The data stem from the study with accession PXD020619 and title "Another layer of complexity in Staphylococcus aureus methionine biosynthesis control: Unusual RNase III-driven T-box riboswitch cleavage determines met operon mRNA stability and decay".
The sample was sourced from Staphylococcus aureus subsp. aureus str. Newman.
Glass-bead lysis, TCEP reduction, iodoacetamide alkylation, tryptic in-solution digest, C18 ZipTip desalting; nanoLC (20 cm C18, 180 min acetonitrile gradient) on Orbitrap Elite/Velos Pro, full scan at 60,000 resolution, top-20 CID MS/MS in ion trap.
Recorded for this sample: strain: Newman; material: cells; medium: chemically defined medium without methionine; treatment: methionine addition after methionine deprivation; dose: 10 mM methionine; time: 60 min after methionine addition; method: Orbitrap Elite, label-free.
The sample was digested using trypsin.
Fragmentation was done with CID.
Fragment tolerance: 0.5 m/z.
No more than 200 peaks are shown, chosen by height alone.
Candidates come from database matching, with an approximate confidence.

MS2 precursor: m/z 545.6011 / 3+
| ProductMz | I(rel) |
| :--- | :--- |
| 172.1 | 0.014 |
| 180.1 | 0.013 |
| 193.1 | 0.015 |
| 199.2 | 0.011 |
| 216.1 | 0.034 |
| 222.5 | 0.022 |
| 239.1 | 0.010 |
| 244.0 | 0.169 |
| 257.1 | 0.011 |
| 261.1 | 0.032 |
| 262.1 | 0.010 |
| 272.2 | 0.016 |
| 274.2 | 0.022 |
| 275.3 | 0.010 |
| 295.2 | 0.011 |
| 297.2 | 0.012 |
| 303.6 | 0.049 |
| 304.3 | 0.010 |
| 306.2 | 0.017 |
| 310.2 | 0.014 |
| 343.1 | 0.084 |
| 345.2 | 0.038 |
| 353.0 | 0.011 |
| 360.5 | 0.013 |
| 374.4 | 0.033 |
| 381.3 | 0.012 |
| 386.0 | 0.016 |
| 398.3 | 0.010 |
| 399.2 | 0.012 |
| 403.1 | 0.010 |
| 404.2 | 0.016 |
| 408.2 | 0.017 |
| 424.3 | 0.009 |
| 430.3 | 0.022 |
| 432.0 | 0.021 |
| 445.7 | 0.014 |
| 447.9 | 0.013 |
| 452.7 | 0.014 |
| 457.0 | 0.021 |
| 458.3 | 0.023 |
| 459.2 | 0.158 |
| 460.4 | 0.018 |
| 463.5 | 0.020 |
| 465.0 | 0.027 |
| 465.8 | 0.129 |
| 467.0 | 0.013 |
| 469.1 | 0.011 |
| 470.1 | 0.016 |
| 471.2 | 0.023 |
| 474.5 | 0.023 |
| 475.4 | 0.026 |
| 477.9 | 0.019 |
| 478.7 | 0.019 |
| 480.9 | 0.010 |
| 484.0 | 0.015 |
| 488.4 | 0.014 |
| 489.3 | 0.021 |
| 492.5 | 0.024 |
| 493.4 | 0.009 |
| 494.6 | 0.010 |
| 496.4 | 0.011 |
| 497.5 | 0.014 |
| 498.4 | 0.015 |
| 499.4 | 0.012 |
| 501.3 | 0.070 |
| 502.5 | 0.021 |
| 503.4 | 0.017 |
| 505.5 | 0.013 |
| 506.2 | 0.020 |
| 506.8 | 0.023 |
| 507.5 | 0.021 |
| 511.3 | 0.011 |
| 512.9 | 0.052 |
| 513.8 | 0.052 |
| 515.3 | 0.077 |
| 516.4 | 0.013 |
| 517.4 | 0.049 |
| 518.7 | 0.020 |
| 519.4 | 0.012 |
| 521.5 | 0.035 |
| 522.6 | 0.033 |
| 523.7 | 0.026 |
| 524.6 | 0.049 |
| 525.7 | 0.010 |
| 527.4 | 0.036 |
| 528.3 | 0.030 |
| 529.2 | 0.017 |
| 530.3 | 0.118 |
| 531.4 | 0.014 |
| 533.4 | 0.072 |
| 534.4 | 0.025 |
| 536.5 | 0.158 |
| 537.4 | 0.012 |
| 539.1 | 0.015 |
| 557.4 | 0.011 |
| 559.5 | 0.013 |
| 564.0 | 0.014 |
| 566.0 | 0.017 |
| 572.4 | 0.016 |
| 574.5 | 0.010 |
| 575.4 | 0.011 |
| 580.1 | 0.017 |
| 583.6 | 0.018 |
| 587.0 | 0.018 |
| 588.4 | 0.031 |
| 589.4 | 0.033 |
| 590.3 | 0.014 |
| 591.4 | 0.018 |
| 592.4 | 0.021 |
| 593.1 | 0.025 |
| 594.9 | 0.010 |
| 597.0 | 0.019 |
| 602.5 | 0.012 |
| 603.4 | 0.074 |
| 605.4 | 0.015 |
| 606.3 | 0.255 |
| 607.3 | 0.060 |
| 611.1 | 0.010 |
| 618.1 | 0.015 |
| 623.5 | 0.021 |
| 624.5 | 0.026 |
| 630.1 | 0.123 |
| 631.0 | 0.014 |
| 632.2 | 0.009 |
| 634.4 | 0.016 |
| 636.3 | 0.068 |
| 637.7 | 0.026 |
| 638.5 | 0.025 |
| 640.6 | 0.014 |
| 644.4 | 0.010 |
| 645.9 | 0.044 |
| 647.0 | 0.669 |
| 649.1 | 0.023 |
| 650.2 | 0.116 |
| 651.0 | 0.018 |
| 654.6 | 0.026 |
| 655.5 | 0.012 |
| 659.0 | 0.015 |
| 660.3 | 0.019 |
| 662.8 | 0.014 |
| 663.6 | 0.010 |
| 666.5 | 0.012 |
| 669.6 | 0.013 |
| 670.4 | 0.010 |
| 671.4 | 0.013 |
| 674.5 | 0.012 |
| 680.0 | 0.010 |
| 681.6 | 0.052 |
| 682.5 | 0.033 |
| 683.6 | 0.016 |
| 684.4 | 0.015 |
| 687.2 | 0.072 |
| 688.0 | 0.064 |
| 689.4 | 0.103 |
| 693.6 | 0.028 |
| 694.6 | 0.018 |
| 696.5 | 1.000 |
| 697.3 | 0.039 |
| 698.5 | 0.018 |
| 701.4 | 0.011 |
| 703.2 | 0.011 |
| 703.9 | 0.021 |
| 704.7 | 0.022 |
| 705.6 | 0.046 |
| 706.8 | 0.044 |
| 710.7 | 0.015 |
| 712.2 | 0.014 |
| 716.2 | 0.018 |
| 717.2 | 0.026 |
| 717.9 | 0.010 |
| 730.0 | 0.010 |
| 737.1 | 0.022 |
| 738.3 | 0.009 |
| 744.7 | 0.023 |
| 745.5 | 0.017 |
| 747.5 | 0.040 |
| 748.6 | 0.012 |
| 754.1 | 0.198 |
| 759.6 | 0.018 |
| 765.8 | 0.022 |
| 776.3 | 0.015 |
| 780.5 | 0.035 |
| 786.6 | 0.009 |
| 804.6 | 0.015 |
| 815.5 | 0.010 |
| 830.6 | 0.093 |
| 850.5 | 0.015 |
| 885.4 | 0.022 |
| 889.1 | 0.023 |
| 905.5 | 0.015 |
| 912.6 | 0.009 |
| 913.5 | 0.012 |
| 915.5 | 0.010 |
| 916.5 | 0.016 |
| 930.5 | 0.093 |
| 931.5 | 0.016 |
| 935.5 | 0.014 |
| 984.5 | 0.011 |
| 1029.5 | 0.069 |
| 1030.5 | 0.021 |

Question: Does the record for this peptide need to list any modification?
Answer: Yes, record carbamidomethylation on the N-terminus.

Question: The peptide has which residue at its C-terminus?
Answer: The residue is arginine (R).

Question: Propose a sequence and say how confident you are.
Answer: [Carbamidomethyl]-ADVSNRDDVFNAVR
Certainty: strong

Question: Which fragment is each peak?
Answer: 274.2: y2 | 345.2: y3 | 459.2: y4 | 606.3: y5 | 647.0: y11 2+ | 696.5: y12 2+ | 754.1: y13 2+ | 244.0: b2 | 343.1: b3 | 430.3: b4 | 930.5: b8 | 465.8: b8 2+ | 1029.5: b9 | 515.3: b9 2+ | 216.1: a2 | 460.4: y4 isotope | 607.3: y5 isotope | 931.5: b8 isotope | 1030.5: b9 isotope